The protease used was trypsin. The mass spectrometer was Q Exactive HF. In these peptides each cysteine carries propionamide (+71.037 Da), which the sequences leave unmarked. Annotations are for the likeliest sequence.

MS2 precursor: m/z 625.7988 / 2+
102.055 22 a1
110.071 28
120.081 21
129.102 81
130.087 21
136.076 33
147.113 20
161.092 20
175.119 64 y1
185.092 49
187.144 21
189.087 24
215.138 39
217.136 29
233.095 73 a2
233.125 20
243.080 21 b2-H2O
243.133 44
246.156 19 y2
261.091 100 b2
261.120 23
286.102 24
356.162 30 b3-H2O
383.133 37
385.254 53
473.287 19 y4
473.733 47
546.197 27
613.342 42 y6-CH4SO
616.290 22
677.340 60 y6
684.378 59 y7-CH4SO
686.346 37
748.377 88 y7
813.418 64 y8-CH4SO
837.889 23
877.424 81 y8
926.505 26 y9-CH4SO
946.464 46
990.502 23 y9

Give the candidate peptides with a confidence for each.
EMIEAGM[Oxidation]NIAR - 0.99

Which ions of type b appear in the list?
b2.

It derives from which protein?
Pyruvate kinase (PKLR, A0AAA9SCU3), residues 106 to 116.

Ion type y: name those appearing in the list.
y1, y2, y4, y6, y7, y8 and y9.